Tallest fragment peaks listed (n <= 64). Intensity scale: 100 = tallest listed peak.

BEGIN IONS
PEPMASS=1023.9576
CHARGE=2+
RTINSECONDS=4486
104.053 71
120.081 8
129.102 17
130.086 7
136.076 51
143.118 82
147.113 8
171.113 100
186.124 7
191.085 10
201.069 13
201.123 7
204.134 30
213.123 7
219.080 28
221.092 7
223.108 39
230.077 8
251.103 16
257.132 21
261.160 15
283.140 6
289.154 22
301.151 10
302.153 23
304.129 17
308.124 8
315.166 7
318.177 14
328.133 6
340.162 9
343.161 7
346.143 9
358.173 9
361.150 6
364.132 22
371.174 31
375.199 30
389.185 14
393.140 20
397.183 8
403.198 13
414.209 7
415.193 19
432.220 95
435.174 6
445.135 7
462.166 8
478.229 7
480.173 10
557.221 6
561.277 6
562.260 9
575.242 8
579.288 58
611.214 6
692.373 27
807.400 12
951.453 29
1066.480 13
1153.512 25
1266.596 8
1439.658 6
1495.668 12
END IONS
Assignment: AVMSYGGDLSN[Deamidated]GSDLFGGNGK (0.99)
Modified residues: deamidation on N11
Elemental formula: C86H131N23O33S
Monoisotopic mass: 2045.9000 Da
Precursor error: +0.3 ppm
Share of listed intensity explained: 81%
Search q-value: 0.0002
Source protein: Keratin, type I cytoskeletal 20 (Krt20, Q9D312)
Location: 58-78
Protein's organism: Mus musculus
Order taken from the database: A1-V2, G6-D8, G12-S13
Marked peaks: y1 147.113 | y2 204.134 | y3 318.177 | y4 375.199 | y5 432.220 | y6 579.288 | y7 692.373 | y8 807.400 | y10 951.453 | y11 1066.480 | y12 1153.512 | y13 1266.596 | y16 1495.668 | b2 171.113 | b3 302.153 | b4 389.185 | y1-H2O 129.102 | y1-NH3 130.086 | y2-H2O 186.124 | y3-NH3 301.151 | y4-NH3 358.173 | y5-NH3 415.193 | y6-NH3 562.260 | b4-H2O 371.174 | a2 143.118 | internal-MS-CO 191.085 | internal-MS-H2O 201.069 | internal-LS 201.123 | internal-MS 219.080 | internal-YG 221.092 | internal-SY-CO 223.108 | internal-GGD 230.077 | internal-SY 251.103 | internal-LF 261.160 | internal-SYG 308.124 | internal-GGDL 343.161 | internal-YGGD 393.140 | M immonium 104.053 | F immonium 120.081 | Y immonium 136.076

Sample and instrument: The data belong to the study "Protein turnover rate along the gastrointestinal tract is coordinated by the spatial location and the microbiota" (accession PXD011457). The material is from Mus musculus. Recorded for this sample: fraction: SAX fraction pH 3. Proteolysis: trypsin. MS2 fragmentation method: HCD.